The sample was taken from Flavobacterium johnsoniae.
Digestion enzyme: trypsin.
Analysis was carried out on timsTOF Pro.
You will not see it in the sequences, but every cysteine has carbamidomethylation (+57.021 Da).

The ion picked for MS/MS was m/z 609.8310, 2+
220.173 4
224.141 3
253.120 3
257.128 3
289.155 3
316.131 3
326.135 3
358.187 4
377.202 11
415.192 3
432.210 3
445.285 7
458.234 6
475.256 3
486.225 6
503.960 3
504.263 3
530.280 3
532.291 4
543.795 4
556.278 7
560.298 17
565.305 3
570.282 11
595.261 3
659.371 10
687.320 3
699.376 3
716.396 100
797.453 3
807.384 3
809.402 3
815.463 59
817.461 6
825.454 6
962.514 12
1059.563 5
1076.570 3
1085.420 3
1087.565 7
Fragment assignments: 257.128 = b3+ | 445.285 = y4+ | 486.225 = b5-NH3+ | 530.280 = y10-NH3++ | 560.298 = y5+ | 565.305 = y11-H2O++ | 659.371 = y6+ | 699.376 = y7-NH3+ | 716.396 = y7+ | 797.453 = y8-H2O+ | 815.463 = y8+ | 962.514 = y9+ | 1059.563 = y10-NH3+ | 1076.570 = y10+
What it could be: {"AANFVGVDGQLK": "secure"}
Modified residues: none; Elemental formula: C54H87N15O17; Calculated mass: 1217.6404 Da; Precursor mass error: +5.7 ppm; Backbone bonds with an ion: 7 of 11; Measured neutral mass: 1217.647 Da